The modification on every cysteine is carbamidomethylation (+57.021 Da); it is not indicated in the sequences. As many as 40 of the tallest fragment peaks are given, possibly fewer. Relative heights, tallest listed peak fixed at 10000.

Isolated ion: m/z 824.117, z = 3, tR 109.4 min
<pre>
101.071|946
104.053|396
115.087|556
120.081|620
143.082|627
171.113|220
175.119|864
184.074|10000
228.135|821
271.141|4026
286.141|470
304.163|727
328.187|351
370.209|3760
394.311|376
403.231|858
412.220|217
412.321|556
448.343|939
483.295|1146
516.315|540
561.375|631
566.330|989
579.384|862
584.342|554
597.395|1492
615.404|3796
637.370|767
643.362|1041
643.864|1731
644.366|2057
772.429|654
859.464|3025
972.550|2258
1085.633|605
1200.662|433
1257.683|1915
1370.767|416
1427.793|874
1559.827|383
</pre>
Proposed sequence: [+43.0058]-VQVLTAGSLMGLGDIISQQLVER
Confidence: confident
PTMs: carbamylation on the N-terminus
Elemental formula: C106H184N30O35S
Calculated monoisotopic mass: 2469.3261 Da
Explained intensity: 53%
Cleavages seen: 17 of 22
Source protein: Mitochondrial inner membrane protein Mpv17 (MPV17, P39210)
Residues: 18-40
Protein's organism: Homo sapiens
Fragment assignments: b2 271.141 | b3 370.209 | y7 859.464 | y8 972.550 | y11 1257.683 | b4 483.295 | b5-H2O 566.330 | imm(Q) 101.071 | y13 1427.793 | y1 175.119 | y3 403.231 | internal QV 228.135 | b6-H2O 637.370 | y2 304.163 | y6 772.429 | b1 143.082 | y9 1085.633 | a1 115.087 | b5 584.342 | y4 516.315 | internal LGD 286.141 | y10 1200.662 | y12 1370.767 | imm(M) 104.053 | internal GL 171.113

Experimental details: The sample analysed here came from Homo sapiens. Conditions of this sample: material: bladder tissue; method: LC-MS/MS, Q Exactive HF. The enzyme used for digestion was trypsin. Fragmentation used: HCD.